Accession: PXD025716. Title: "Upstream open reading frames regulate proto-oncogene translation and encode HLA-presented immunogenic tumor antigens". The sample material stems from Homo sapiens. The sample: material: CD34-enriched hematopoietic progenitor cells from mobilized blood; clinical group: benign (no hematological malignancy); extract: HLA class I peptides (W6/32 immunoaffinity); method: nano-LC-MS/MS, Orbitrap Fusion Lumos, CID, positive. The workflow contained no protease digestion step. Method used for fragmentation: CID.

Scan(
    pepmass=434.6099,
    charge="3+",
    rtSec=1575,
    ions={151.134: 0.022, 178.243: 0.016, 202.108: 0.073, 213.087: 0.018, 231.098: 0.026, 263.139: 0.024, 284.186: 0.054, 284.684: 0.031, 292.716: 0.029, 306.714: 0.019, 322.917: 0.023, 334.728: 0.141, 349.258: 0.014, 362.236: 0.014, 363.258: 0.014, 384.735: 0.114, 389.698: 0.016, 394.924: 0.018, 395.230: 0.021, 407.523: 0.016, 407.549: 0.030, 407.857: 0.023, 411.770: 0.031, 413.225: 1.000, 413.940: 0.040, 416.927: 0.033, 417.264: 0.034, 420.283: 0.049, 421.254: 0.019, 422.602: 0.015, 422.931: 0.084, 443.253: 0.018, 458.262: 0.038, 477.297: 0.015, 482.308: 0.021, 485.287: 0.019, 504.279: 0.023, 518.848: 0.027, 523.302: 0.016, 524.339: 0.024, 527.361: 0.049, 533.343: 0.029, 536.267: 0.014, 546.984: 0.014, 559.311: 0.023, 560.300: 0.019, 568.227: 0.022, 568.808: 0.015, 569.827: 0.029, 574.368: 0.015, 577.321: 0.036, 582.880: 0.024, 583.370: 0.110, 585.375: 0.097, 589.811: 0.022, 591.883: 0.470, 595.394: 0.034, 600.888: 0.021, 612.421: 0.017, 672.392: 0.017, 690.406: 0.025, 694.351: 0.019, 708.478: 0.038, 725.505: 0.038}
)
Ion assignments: 577.321 -> y5; 690.406 -> y6; 612.421 -> b5; 306.714 -> b5++; 725.505 -> b6; 363.258 -> b6++; 527.361 -> b9++; 591.883 -> b10++; 231.098 -> y2-H2O; 559.311 -> y5-H2O; 560.300 -> y5-NH3; 672.392 -> y6-H2O; 482.308 -> b4-NH3; 595.394 -> b5-NH3; 708.478 -> b6-NH3; 518.848 -> b9-NH3++; 582.880 -> b10-H2O++; 583.370 -> b10-NH3++; 458.262 -> int KTVE
Interpretation: KRTLLIKTVET (confidence 90%)
Theoretical neutral mass: 1300.8078 Da | Bonds covered: 4 of 10 | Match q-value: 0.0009 | From protein: Vimentin (VIM, P08670) | Position in protein: 439-449 | Species: Homo sapiens | Order not fixed by the main ion series: K1-L5, K7-V9